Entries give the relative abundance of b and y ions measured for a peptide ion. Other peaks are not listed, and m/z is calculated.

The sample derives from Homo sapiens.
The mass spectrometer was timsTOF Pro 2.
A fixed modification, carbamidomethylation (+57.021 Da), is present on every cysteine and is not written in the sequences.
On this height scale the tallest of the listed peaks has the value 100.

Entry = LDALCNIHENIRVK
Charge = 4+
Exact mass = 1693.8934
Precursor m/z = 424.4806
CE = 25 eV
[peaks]
246.181 56 <y(2)>
448.259 93 <y(7)^2>
504.801 100 <y(8)^2>
561.823 100 <y(9)^2>
629.409 67 <y(5)>
641.838 74 <y(10)^2>
698.380 43 <y(11)^2>
758.452 55 <y(6)>
895.511 17 <y(7)>
1122.638 42 <y(9)>
$$$$

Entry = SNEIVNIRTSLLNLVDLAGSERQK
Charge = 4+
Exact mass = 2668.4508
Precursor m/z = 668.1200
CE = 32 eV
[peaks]
331.125 77 <b(3)>
444.209 98 <b(4)>
502.262 89 <y(9)^2>
560.315 53 <y(4)>
614.338 100 <b(11)^2>
647.347 56 <y(5)>
665.360 59 <y(12)^2>
670.880 20 <b(12)^2>
704.369 58 <y(6)>
721.902 64 <y(13)^2>
727.902 61 <b(13)^2>
775.406 57 <y(7)>
784.444 57 <b(14)^2>
872.484 77 <y(16)^2>
888.490 61 <y(8)>
1003.517 14 <y(9)>
1120.100 61 <b(21)^2>
$$$$

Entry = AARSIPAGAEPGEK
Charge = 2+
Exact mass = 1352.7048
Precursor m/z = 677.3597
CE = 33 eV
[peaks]
430.230 100 <y(4)>
499.299 25 <b(5)>
630.309 26 <y(6)>
667.389 21 <b(7)>
795.447 19 <b(9)>
855.421 26 <y(9)>
924.490 63 <b(10)>
1055.537 25 <y(11)>
1207.607 9 <b(13)>
$$$$